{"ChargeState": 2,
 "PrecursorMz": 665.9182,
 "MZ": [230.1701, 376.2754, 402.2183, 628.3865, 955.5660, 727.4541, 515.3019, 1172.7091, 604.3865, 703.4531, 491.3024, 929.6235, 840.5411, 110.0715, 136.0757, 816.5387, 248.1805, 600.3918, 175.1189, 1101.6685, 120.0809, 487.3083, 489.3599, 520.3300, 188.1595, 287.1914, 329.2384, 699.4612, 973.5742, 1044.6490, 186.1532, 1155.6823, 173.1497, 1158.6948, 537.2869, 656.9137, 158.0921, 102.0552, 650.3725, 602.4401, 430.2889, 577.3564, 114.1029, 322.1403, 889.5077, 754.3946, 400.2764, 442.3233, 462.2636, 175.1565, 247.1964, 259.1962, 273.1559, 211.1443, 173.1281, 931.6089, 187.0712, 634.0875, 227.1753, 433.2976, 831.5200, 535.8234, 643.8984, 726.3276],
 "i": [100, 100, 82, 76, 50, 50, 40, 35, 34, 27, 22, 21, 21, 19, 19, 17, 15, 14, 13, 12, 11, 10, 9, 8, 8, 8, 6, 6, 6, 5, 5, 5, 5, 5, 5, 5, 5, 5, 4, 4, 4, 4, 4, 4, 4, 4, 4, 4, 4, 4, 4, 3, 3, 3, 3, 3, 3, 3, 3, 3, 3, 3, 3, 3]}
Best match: [TMT6plex]-GDLLVLDK[TMT6plex]
ID confidence: near certain, 99%
Calculated mass: 1329.8273 Da
Observed mass: 1329.822 Da
Annotation:
mz,ion
227.1753,internal LL
230.1701,tag ion
259.1962,a(1)
287.1914,b(1)
376.2754,y(1)
402.2183,b(2)
487.3083,a(3)
491.3024,y(2)
515.3019,b(3)
600.3918,a(4)
604.3865,y(3)
628.3865,b(4)
656.9137,precursor-H2O++
699.4612,a(5)
703.4531,y(4)
727.4541,b(5)
816.5387,y(5)
840.5411,b(6)
929.6235,y(6)
955.5660,b(7)
1044.6490,y(7)

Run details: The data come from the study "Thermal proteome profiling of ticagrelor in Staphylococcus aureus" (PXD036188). This sample is of Staphylococcus aureus origin. Sample details: tmt mix: ticagrelor doses and temperatures (2D thermal proteome profiling). Cleavage enzyme: trypsin. Instrument: Q Exactive.